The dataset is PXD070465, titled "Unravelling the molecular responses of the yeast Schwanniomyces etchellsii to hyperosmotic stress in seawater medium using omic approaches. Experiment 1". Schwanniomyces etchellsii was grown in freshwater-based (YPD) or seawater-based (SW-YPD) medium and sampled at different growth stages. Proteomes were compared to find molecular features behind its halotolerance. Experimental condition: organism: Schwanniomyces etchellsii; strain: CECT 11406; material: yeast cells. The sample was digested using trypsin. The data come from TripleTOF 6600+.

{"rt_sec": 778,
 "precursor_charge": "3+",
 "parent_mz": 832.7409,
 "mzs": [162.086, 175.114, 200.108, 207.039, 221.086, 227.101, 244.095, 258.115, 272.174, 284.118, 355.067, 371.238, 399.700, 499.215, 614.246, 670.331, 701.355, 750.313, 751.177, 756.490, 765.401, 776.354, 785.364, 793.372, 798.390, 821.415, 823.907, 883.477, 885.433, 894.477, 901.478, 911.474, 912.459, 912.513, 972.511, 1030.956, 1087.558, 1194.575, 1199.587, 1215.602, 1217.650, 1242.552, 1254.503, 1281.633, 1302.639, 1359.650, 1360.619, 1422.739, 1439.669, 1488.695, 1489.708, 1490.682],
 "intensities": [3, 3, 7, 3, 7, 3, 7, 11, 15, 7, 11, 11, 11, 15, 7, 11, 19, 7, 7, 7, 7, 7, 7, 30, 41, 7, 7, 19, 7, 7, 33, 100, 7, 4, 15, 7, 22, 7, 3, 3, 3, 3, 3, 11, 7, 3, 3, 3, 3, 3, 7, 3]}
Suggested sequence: RQQQEQLPEGSQDATVNSEVPR
Confidence: firm
Other possibilities: none in contention
PTMs: none
Chemical formula: C101H166N34O40
Theoretical neutral mass: 2495.2001 Da
Cleavages seen: 13 of 21
Order taken from the database: R1-E5, T15-V16, N17-E19, P21-R22
Peak labels: b7 911.474 | b6 798.390 | y8 901.478 | y15++ 793.372 | y10 1087.558 | y6 701.355 | y8-H2O 883.477 | y2 272.174 | PEGSQ internal 499.215 | y9 972.511 | y3 371.238 | b6++ 399.700 | b5 670.331 | b11 1281.633 | QD internal 244.095 | PEGSQD internal 614.246 | b10 1194.575 | y12 1302.639 | y11 1215.602 | y13 1359.650 | y14 1488.695